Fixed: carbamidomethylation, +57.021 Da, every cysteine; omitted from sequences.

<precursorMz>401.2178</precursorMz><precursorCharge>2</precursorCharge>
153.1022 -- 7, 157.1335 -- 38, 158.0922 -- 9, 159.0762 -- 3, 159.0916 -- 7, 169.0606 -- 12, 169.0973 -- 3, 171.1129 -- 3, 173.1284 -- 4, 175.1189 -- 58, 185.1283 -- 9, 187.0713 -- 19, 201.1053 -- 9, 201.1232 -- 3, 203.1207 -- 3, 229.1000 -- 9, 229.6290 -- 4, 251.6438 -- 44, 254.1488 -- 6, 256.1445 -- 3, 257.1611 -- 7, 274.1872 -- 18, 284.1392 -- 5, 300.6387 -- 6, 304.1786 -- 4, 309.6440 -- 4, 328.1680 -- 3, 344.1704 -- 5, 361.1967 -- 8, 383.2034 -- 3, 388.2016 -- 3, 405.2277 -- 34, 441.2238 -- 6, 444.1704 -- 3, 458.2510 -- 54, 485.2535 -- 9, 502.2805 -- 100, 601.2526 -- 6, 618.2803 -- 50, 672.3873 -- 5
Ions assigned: 158.0922 [y1-NH3]; 159.0762 [a2]; 169.0606 [b2-H2O]; 171.1129 [int GL]; 175.1189 [y1]; 187.0713 [b2]; 201.1053 [int PM-CO]; 229.1000 [int PM]; 251.6438 [y4^2+]; 257.1611 [y2-NH3]; 274.1872 [y2]; 328.1680 [int PMV]; 388.2016 [y3-NH3]; 405.2277 [y3]; 485.2535 [y4-NH3]; 502.2805 [y4]; 672.3873 [y6]
Peptide: EGLPMVR [99%]
Molecular formula: C34H60N10O10S
Monoisotopic mass: 800.4215 Da
Precursor error: -0.5 ppm
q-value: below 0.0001
Protein: Phenylacetate-coenzyme A ligase (paaF, Q5LVG0)
Protein positions: 298-304
Taxon: Ruegeria pomeroyi

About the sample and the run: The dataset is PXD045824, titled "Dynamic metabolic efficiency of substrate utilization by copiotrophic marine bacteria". Species in the dataset: Alteromonas macleodii and Ruegeria pomeroyi DSS-3. Experimental condition: strain: DSS-3; material: cells; medium: glucose + acetate. Enzyme: trypsin. Instrument | Orbitrap Fusion.